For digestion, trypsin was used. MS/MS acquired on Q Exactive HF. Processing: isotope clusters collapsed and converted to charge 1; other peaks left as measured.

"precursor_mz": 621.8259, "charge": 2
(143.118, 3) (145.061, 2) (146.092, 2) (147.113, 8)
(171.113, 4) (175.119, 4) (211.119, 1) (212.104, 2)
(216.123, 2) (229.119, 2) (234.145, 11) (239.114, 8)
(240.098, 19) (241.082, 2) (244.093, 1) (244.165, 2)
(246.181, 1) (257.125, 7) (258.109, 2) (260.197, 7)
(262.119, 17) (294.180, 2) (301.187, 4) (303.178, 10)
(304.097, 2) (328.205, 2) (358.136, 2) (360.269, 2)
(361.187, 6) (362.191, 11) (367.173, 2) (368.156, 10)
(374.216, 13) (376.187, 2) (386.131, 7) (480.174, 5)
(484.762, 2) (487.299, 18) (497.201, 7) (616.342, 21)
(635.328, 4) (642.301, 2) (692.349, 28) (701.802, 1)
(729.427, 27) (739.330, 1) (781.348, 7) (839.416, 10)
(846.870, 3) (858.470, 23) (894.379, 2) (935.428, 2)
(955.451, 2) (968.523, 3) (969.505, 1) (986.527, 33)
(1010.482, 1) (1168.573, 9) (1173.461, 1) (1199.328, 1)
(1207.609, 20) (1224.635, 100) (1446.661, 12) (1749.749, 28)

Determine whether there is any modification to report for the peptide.
Nope.

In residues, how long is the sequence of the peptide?
Residues: 11.

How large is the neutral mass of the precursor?
1241.637 Da, found by subtracting 1.00728 from the m/z and multiplying the difference by 2.

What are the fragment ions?
- 175.119: y1
- 239.114: b2-18
- 240.098: b2-17
- 257.125: b2
- 303.178: y3
- 367.173: b3-18
- 368.156: b3-17
- 374.216: y4
- 484.762: y9-18^2
- 487.299: y5
- 497.201: b4-17
- 616.342: y6
- 729.427: y7
- 739.330: b6-17
- 858.470: y8
- 968.523: y9-18
- 969.505: y9-17
- 986.527: y9

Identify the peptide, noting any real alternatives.
QQQELELAGAR, confident

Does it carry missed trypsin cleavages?
There are none.

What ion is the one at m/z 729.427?
What appears at m/z 729.427 is y7, namely the last 7 residues (LELAGAR), charge 1+.

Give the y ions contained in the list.
y1, y3, y4, y5, y6, y7, y8 and y9.